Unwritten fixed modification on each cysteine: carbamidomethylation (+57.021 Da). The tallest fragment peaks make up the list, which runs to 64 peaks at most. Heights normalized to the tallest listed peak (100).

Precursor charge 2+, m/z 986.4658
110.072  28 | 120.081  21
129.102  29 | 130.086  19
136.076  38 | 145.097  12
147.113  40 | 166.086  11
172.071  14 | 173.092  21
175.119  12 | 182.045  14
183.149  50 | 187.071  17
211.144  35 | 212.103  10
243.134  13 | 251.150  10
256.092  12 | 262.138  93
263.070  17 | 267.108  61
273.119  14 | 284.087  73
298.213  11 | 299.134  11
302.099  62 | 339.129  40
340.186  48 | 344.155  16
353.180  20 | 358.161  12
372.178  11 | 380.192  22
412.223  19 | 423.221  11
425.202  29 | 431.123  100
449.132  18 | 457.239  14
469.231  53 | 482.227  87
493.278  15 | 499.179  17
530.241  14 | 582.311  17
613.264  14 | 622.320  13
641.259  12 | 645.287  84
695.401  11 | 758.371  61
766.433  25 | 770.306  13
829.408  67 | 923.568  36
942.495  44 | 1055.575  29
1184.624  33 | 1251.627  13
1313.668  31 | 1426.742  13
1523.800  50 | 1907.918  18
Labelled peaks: b4-H2O+ 431.123; y2+ 262.138; y4+ 482.227; y5+ 645.287; b3-H2O+ 284.087; y7+ 829.408; b3+ 302.099; y6+ 758.371; PLEE internal 469.231; y13+ 1523.800; PL-CO internal 183.149; PLE internal 340.186; y8+ 942.495; y1+ 147.113; imm. Y 136.076; PL internal 211.144; y10+ 1184.624; y11+ 1313.668; y9+ 1055.575; y1-H2O+ 129.102; y3+ 425.202; y1-NH3+ 130.086; b4+ 449.132; DM[+15.9949] internal 263.070; b2+ 187.071; YGYD internal 499.179; PLEEL internal 582.311; b7-H2O+ 770.306; y12+ 1426.742; LE internal 243.134; b6-H2O+ 641.259; LEE internal 372.178; PLEELL internal 695.401; LLA internal 298.213
Proposed peptide: EGDM[+15.9949]PLEELLALYGYDK, near certain, 99%
Formula: C88H134N18O31S
Monoisotopic mass: 1970.9183 Da
Cleavages seen: 15 of 16
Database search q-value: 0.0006
Protein's organism: Spodoptera frugiperda
Measured neutral mass: 1970.917 Da
Residues whose order the peaks leave open: E1-G2

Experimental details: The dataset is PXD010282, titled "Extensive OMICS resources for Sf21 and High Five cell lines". The study covers Spodoptera frugiperda and Trichoplusia ni. Recorded for this sample: strain: Sf21; material: cells; extract: tryptic peptides, high pH reversed-phase prefractionated; method: MaxQuant Andromeda peak list, HCD FTMS. Digestion of the proteins employed trypsin. Where isotope peaks gave a fragment's charge, it was converted to its singly charged m/z.